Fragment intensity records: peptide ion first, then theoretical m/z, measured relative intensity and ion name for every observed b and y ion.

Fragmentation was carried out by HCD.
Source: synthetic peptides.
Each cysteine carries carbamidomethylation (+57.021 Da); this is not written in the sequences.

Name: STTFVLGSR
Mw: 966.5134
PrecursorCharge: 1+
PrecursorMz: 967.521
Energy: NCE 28
mz_values: [175.119, 290.135, 319.172, 432.257, 437.203, 536.271, 649.356]
intensity_values: [91, 21, 24, 38, 68, 100, 25]
annotation: ["y1", "b3", "y3", "y4", "b4", "b5", "b6"]

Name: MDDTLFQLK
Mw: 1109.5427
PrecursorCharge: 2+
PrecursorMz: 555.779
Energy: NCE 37
mz_values: [147.113, 247.075, 260.197, 324.708, 362.102, 388.255, 463.149, 490.258, 535.324, 576.233, 648.408, 749.456, 864.483, 979.509]
intensity_values: [37, 63, 68, 1, 29, 47, 10, 9, 100, 2, 38, 30, 38, 45]
annotation: ["y1", "b2", "y2", "y5++", "b3", "y3", "b4", "y8++", "y4", "b5", "y5", "y6", "y7", "y8"]

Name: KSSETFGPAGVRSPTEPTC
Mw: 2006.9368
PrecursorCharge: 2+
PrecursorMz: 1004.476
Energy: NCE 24
mz_values: [179.048, 280.096, 377.149, 432.209, 506.192, 533.257, 680.325, 704.292, 737.346, 791.324, 816.405, 864.931, 905.436, 915.455, 940.428, 947.425, 962.458, 1046.494, 1061.526, 1103.515, 1217.627, 1271.605, 1304.659, 1328.626, 1475.695, 1502.760, 1576.742, 1631.802]
intensity_values: [13, 6, 100, 14, 11, 10, 35, 9, 24, 15, 63, 10, 11, 55, 28, 19, 8, 11, 14, 14, 8, 31, 9, 46, 14, 10, 17, 47]
annotation: ["y1", "y2", "y3", "b4", "y4", "b5", "b6", "y6", "b7", "y7", "b16++", "b17++", "b9", "b18++", "y18++", "y8", "b10", "y9", "b11", "y10", "b12", "y12", "b13", "y13", "y14", "b15", "y15", "b16"]

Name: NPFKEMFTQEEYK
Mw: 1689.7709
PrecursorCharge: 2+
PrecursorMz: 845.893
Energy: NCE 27
mz_values: [147.113, 212.103, 310.176, 359.171, 439.219, 487.266, 568.261, 616.309, 666.811, 691.308, 696.320, 740.345, 747.349, 788.871, 797.368, 894.418, 944.436, 995.466, 1075.476, 1204.519, 1332.614, 1381.609, 1479.682]
intensity_values: [14, 19, 56, 45, 15, 29, 17, 23, 29, 15, 16, 50, 22, 100, 37, 16, 49, 8, 55, 100, 45, 15, 6]
annotation: ["y1", "b2", "y2", "b3", "y3", "b4", "y4", "b5", "y10++", "b11++", "y5", "y11++", "b6", "y12++", "y6", "b7", "y7", "b8", "y8", "y9", "y10", "b11", "y11"]

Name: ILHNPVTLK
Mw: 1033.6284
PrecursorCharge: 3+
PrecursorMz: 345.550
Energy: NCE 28
mz_values: [147.113, 227.175, 239.642, 260.197, 279.186, 288.169, 361.245, 364.234, 404.737, 460.313, 461.279, 478.277, 557.366, 575.330, 671.409, 775.446, 808.468]
intensity_values: [100, 5, 16, 33, 21, 8, 98, 37, 67, 17, 41, 81, 54, 16, 62, 3, 4]
annotation: ["y1", "b2", "b4++", "y2", "y5++", "b5++", "y3", "b3", "y7++", "y4", "y8++", "b4", "y5", "b5", "y6", "b7", "y7"]

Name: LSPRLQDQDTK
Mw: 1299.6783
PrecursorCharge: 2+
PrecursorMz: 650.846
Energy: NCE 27
mz_values: [147.113, 201.123, 248.160, 363.187, 491.246, 527.270, 550.788, 577.794, 594.304, 606.273, 695.420, 810.447, 847.416, 938.505, 1053.532, 1100.569, 1154.580]
intensity_values: [15, 4, 86, 6, 34, 2, 35, 3, 11, 3, 7, 51, 5, 7, 100, 6, 16]
annotation: ["y1", "b2", "y2", "y3", "y4", "b9++", "y9++", "b10++", "y10++", "y5", "b6", "b7", "y7", "b8", "b9", "y9", "b10"]

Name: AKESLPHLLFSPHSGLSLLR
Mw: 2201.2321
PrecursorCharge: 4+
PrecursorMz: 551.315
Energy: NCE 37
mz_values: [175.119, 200.139, 329.182, 382.208, 438.751, 441.761, 488.319, 490.288, 526.303, 529.298, 533.804, 558.654, 601.403, 607.338, 612.343, 626.351, 658.425, 663.880, 720.422, 745.457, 763.410, 788.952, 837.478, 882.516, 979.568, 1066.600, 1213.669, 1326.753]
intensity_values: [28, 17, 5, 18, 9, 33, 19, 35, 13, 12, 16, 24, 12, 11, 7, 7, 49, 19, 12, 100, 8, 7, 10, 24, 32, 14, 11, 10]
annotation: ["y1", "b2", "b3", "b7++", "b8++", "y8++", "y4", "y9++", "y14+++", "b5", "y10++", "y15+++", "y5", "y11++", "b11++", "b6", "y6", "y12++", "y13++", "y7", "b7", "y14++", "y15++", "y8", "y9", "y10", "y11", "y12"]

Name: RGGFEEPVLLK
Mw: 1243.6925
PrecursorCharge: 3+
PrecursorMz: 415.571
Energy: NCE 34
mz_values: [147.113, 214.130, 260.197, 271.151, 285.205, 373.281, 418.220, 472.349, 547.262, 569.402, 676.305, 698.445]
intensity_values: [45, 1, 36, 37, 18, 38, 79, 17, 100, 46, 23, 2]
annotation: ["y1", "b2", "y2", "b3", "y5++", "y3", "b4", "y4", "b5", "y5", "b6", "y6"]

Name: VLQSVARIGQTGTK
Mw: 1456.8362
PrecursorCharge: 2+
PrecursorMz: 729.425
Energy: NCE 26
mz_values: [147.113, 213.160, 248.160, 305.182, 341.218, 623.349, 679.891, 860.495, 931.532, 1052.621, 1117.632, 1245.691, 1311.738]
intensity_values: [26, 13, 18, 14, 22, 100, 71, 21, 54, 50, 60, 20, 21]
annotation: ["y1", "b2", "y2", "y3", "b3", "y12++", "y13++", "y8", "y9", "b10", "y11", "y12", "b13"]

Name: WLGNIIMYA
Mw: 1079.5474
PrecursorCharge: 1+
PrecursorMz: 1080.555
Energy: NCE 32
mz_values: [300.171, 357.192, 384.159, 471.235, 497.243, 584.319, 697.403]
intensity_values: [80, 32, 55, 100, 20, 87, 21]
annotation: ["b2", "b3", "y3", "b4", "y4", "b5", "b6"]

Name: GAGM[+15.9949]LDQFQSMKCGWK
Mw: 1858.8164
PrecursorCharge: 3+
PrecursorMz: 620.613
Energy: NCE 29
mz_values: [129.066, 147.113, 186.087, 333.123, 333.192, 448.710, 550.244, 586.273, 650.302, 678.339, 707.816, 764.358, 809.380, 837.875, 866.386, 896.412, 1024.470, 1171.539]
intensity_values: [18, 45, 17, 12, 5, 9, 12, 13, 27, 13, 91, 100, 19, 16, 42, 33, 16, 9]
annotation: ["b2", "y1", "b3", "b4", "y2", "y7++", "y4", "y9++", "y10++", "y5", "y11++", "y12++", "y6", "y13++", "y14++", "y7", "y8", "y9"]

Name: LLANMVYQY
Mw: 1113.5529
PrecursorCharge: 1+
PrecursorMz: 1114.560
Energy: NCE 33
mz_values: [182.081, 227.175, 298.213, 310.140, 412.255, 473.203, 543.296, 572.271, 642.364, 703.312, 805.428]
intensity_values: [5, 78, 36, 24, 79, 16, 100, 1, 23, 1, 6]
annotation: ["y1", "b2", "b3", "y2", "b4", "y3", "b5", "y4", "b6", "y5", "b7"]

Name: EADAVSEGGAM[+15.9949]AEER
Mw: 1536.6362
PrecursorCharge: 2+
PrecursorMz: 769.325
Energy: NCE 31
mz_values: [175.119, 201.087, 304.162, 316.114, 387.151, 418.682, 433.204, 486.219, 504.241, 526.719, 573.251, 576.253, 651.277, 702.294, 722.314, 759.316, 779.335, 816.337, 836.357, 887.374, 965.399, 1034.410, 1052.431, 1151.500, 1222.537, 1337.564]
intensity_values: [7, 6, 11, 32, 39, 1, 5, 10, 8, 1, 2, 1, 6, 1, 5, 1, 12, 1, 46, 1, 21, 6, 100, 18, 4, 3]
annotation: ["y1", "b2", "y2", "b3", "b4", "y8++", "y3", "b5", "y4", "y10++", "b6", "y11++", "y5", "b7", "y6", "b8", "y7", "b9", "y8", "b10", "y9", "b11", "y10", "y11", "y12", "y13"]

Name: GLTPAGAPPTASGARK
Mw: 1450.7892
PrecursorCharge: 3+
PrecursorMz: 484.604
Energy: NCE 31
mz_values: [147.113, 171.113, 259.656, 272.160, 295.174, 394.225, 431.272, 442.751, 506.780, 518.305, 542.299, 590.825, 641.349, 690.389, 787.442, 884.495, 1012.553, 1083.591]
intensity_values: [10, 35, 9, 22, 8, 54, 13, 100, 13, 33, 26, 44, 3, 16, 28, 72, 13, 7]
annotation: ["y1", "b2", "y5++", "b3", "y6++", "y8++", "y4", "y9++", "y11++", "y5", "y12++", "y13++", "y14++", "y7", "y8", "y9", "y11", "y12"]